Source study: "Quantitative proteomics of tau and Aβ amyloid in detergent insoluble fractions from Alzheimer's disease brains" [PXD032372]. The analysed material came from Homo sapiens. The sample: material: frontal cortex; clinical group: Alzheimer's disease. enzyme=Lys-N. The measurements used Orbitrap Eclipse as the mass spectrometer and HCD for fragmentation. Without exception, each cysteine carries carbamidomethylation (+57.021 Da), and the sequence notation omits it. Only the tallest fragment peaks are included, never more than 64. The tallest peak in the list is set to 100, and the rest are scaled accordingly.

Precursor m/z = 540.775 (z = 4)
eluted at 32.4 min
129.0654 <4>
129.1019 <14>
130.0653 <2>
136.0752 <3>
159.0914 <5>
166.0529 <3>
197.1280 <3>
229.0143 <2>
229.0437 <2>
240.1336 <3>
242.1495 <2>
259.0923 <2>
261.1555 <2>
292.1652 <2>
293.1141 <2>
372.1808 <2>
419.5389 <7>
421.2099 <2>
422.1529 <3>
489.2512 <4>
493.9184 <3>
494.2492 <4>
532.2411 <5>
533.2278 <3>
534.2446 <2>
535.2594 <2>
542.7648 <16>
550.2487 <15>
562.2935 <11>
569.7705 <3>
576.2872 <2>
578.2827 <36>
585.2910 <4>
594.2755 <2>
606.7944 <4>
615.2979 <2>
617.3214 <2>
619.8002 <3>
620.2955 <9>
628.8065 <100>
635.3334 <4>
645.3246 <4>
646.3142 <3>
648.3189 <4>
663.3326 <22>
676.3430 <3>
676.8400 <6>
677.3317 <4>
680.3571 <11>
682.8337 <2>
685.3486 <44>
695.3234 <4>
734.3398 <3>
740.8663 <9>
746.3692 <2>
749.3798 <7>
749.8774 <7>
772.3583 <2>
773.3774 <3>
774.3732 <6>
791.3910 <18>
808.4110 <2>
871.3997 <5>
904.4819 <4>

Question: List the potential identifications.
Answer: KYEELQITAGRHGDSVRNS
Match probability: 99%
Not ruled out: none close

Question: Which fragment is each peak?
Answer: 129.07 -> internal AG | 136.08 -> Y immonium | 242.15 -> internal LQ | 259.09 -> internal EE | 292.17 -> b2+ | 293.11 -> internal YE | 419.54 -> y12+++ | 421.21 -> b3+ | 422.15 -> internal YEE | 532.24 -> b4-H2O+ | 533.23 -> b4-NH3+ | 542.76 -> y10++ | 550.25 -> b4+ | 562.29 -> y5+ | 569.77 -> y11-NH3++ | 578.28 -> y11++ | 619.80 -> y12-H2O++ | 620.30 -> y12-NH3++ | 628.81 -> y12++ | 645.32 -> b5-H2O+ | 663.33 -> b5+ | 676.34 -> y13-H2O++ | 676.84 -> y13-NH3++ | 685.35 -> y13++ | 734.34 -> y7+ | 740.87 -> y14-NH3++ | 749.38 -> y14++ | 749.88 -> y14++ isotope | 773.38 -> b6-H2O+ | 791.39 -> b6+ | 871.40 -> y8+ | 904.48 -> b7+